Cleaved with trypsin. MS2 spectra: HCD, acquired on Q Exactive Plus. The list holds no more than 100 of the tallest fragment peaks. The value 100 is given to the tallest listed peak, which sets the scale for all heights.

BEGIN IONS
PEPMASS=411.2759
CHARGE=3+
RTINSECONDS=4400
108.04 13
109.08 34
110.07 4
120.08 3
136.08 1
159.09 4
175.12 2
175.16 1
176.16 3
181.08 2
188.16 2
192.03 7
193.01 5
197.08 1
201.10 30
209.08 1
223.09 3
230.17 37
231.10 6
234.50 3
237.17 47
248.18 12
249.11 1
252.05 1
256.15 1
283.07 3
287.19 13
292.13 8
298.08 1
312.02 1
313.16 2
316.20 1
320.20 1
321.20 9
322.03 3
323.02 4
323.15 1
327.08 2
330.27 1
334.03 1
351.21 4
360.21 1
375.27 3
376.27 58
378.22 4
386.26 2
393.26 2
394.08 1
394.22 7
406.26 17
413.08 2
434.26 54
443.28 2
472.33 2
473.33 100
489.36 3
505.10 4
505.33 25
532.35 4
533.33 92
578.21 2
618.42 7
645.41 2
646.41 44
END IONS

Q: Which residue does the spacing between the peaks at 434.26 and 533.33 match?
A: Gap: 99.07 | Match: valine (V) | Residue mass: 99.07

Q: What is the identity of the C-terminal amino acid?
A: The residue is lysine (K).

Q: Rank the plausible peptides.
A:
  [TMT6plex]-GFVLLPK[TMT6plex]: 0.95

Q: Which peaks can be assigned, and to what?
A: [(120.08, "immonium F"), (230.17, "cleaved tag"), (237.17, "y2++"), (287.19, "b1"), (376.27, "y1"), (406.26, "a2"), (434.26, "b2"), (473.33, "y2"), (505.33, "a3"), (533.33, "b3"), (618.42, "a4"), (646.41, "b4")]

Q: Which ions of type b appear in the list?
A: b1, b2, b3 and b4.

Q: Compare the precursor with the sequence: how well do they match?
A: The computed m/z is 411.2775; the error is therefore -3.8 ppm.

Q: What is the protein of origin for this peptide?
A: Coronin-7 (Coro7, Q9D2V7), residues 778 to 784.

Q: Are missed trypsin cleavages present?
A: The peptide contains none.